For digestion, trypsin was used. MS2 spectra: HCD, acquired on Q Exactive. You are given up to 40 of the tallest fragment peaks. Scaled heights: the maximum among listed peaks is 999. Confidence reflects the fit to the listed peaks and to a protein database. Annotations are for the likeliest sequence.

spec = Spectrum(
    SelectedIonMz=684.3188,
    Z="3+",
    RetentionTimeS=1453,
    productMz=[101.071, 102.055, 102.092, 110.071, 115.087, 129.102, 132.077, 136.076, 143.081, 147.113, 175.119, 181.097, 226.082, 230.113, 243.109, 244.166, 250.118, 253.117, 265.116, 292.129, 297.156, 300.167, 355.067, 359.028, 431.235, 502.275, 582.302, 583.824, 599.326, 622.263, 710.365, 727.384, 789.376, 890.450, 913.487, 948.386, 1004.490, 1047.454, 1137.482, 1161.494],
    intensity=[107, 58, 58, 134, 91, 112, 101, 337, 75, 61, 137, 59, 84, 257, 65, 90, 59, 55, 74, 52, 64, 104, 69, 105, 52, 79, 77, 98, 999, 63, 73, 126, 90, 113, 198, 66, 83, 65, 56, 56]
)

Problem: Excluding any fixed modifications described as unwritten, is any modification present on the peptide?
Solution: No, there is none to report.

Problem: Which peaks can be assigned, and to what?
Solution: 175.12 = y1, 431.24 = y3, 502.28 = y4, 599.33 = y5, 300.17 = y5(2+), 727.38 = y6, 890.45 = y7, 1004.49 = y8, 243.11 = b2, 622.26 = b5, 948.39 = b8, 1047.45 = b9, 1161.49 = b10, 582.30 = y5-NH3, 710.37 = y6-NH3, 226.08 = b2-NH3, 292.13 = internal-YQ, 297.16 = internal-QPA, 101.07 = Q immonium, 110.07 = H immonium, 136.08 = Y immonium

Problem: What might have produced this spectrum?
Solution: NQNQHPNDVNYQPAQQR
Posterior probability: 0.99
Other candidates: none close

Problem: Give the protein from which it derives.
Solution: Regeneration, isoform B (rgn, M9PFV8), residues 278 to 294.

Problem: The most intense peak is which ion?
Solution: Ion: y5. m/z: 599.326. Corresponds to the last 5 residues (PAQQR), charge 1+.